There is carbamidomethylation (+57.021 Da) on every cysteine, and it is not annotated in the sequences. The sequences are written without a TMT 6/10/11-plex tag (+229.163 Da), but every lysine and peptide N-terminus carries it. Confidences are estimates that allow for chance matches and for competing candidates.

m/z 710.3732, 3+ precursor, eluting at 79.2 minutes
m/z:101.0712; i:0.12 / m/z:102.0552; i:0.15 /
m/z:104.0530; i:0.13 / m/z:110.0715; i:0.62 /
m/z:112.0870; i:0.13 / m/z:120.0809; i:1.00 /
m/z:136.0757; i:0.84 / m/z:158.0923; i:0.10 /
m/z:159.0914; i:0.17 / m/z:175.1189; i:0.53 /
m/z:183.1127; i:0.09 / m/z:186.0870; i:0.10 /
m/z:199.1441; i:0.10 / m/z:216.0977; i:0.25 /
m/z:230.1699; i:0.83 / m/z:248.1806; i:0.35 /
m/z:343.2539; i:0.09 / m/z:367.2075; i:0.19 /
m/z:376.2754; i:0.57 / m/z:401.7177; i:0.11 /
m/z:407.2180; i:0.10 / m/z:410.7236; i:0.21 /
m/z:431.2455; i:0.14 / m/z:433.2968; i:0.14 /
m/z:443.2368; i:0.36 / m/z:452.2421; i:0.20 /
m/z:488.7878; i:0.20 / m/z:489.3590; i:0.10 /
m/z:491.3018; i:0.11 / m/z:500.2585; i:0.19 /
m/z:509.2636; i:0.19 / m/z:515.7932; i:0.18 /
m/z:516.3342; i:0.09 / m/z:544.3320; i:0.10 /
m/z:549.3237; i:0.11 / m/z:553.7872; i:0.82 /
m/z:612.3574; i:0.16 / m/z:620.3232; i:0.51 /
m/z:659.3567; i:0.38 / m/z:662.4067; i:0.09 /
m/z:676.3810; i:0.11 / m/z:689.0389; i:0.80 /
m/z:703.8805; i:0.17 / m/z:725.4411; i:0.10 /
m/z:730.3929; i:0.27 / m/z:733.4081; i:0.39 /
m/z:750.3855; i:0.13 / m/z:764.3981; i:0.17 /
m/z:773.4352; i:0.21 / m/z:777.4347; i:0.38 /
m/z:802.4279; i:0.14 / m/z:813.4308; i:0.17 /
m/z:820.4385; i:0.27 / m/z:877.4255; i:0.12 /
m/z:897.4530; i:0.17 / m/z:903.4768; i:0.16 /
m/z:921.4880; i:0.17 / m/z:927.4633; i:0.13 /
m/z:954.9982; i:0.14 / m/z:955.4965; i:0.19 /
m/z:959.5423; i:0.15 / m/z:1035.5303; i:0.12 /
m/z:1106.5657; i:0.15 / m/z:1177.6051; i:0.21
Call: SNIDAM[Oxidation]FEAYIANLRR, fairly confident
PTMs: oxidation on M6
Elemental formula: C90[13C]4H150N25[15N]O28S
Calculated mass: 2128.0938 Da
Mass error: +1.9 ppm
Matched intensity: 40%
Bond coverage: 7 of 15
Measured neutral mass: 2128.098 Da
Residues the ladder does not order: S1-N2, F7-E8, A9-R15
What each peak is:
m/z:101.0712; i:0.12; id:? / m/z:102.0552; i:0.15; id:imm. E /
m/z:104.0530; i:0.13; id:imm. M / m/z:110.0715; i:0.62; id:? /
m/z:112.0870; i:0.13; id:imm. R-NH3 / m/z:120.0809; i:1.00; id:imm. F /
m/z:136.0757; i:0.84; id:imm. Y / m/z:158.0923; i:0.10; id:y1-NH3 /
m/z:159.0914; i:0.17; id:? / m/z:175.1189; i:0.53; id:y1 /
m/z:183.1127; i:0.09; id:? / m/z:186.0870; i:0.10; id:? /
m/z:199.1441; i:0.10; id:? / m/z:216.0977; i:0.25; id:? /
m/z:230.1699; i:0.83; id:whole tag / m/z:248.1806; i:0.35; id:? /
m/z:343.2539; i:0.09; id:? / m/z:367.2075; i:0.19; id:? /
m/z:376.2754; i:0.57; id:? / m/z:401.7177; i:0.11; id:? /
m/z:407.2180; i:0.10; id:? / m/z:410.7236; i:0.21; id:? /
m/z:431.2455; i:0.14; id:b2 / m/z:433.2968; i:0.14; id:? /
m/z:443.2368; i:0.36; id:? / m/z:452.2421; i:0.20; id:? /
m/z:488.7878; i:0.20; id:y8 2+ / m/z:489.3590; i:0.10; id:? /
m/z:491.3018; i:0.11; id:? / m/z:500.2585; i:0.19; id:? /
m/z:509.2636; i:0.19; id:? / m/z:515.7932; i:0.18; id:? /
m/z:516.3342; i:0.09; id:a3 / m/z:544.3320; i:0.10; id:b3 /
m/z:549.3237; i:0.11; id:? / m/z:553.7872; i:0.82; id:? /
m/z:612.3574; i:0.16; id:y5-NH3 / m/z:620.3232; i:0.51; id:? /
m/z:659.3567; i:0.38; id:b4 / m/z:662.4067; i:0.09; id:? /
m/z:676.3810; i:0.11; id:? / m/z:689.0389; i:0.80; id:p-CH4SO 3+ /
m/z:703.8805; i:0.17; id:? / m/z:725.4411; i:0.10; id:y6-NH3 /
m/z:730.3929; i:0.27; id:b5 / m/z:733.4081; i:0.39; id:? /
m/z:750.3855; i:0.13; id:? / m/z:764.3981; i:0.17; id:? /
m/z:773.4352; i:0.21; id:? / m/z:777.4347; i:0.38; id:? /
m/z:802.4279; i:0.14; id:? / m/z:813.4308; i:0.17; id:b6-CH4SO /
m/z:820.4385; i:0.27; id:? / m/z:877.4255; i:0.12; id:b6 /
m/z:897.4530; i:0.17; id:? / m/z:903.4768; i:0.16; id:? /
m/z:921.4880; i:0.17; id:? / m/z:927.4633; i:0.13; id:? /
m/z:954.9982; i:0.14; id:? / m/z:955.4965; i:0.19; id:? /
m/z:959.5423; i:0.15; id:y8-NH3 / m/z:1035.5303; i:0.12; id:? /
m/z:1106.5657; i:0.15; id:? / m/z:1177.6051; i:0.21; id:?

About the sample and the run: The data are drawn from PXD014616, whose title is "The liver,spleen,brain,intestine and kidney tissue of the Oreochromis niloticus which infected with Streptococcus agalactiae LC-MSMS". The sample was obtained from Oreochromis niloticus niloticus. Conditions of this sample: fraction: 10. Enzymatic digestion was performed using trypsin. Fragmentation was carried out by HCD, with Q Exactive as the instrument.